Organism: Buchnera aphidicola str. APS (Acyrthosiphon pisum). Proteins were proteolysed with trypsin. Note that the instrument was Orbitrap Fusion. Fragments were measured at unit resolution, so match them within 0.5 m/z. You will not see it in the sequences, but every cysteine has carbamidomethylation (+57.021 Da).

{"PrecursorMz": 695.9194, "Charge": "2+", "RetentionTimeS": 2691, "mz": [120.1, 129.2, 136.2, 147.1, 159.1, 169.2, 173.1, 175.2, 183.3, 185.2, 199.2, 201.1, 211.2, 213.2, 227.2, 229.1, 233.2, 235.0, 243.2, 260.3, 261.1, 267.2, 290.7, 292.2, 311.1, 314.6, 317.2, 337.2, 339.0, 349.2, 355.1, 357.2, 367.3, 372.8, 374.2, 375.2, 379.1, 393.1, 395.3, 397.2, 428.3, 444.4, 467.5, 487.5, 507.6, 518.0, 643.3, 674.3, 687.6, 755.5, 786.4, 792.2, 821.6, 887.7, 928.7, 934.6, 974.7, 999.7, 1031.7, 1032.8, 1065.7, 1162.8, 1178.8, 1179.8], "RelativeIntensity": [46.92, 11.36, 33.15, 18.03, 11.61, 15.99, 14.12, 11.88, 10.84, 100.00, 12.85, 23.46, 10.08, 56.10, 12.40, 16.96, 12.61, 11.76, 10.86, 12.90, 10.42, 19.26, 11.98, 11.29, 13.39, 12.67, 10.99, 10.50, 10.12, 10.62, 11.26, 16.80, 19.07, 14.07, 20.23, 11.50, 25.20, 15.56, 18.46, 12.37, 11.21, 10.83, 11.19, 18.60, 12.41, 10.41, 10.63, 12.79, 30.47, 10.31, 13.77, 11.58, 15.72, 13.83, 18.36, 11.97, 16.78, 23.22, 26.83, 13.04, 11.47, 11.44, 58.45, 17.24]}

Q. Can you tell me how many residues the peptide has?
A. Peptide length = 13 residues.

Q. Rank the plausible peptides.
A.
1. VIFGSTVSILNIK (0.99)

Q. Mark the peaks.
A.
mz,ion
120.1,imm(F)
129.2,y1-H2O
147.1,y1
185.2,a2
213.2,b2
243.2,y2-NH3
260.3,y2
374.2,y3
444.4,y8²⁺
487.5,y4
887.7,y8
974.7,y9
999.7,b10-H2O
1031.7,y10
1032.8,y10 isotope
1178.8,y11
1179.8,y11 isotope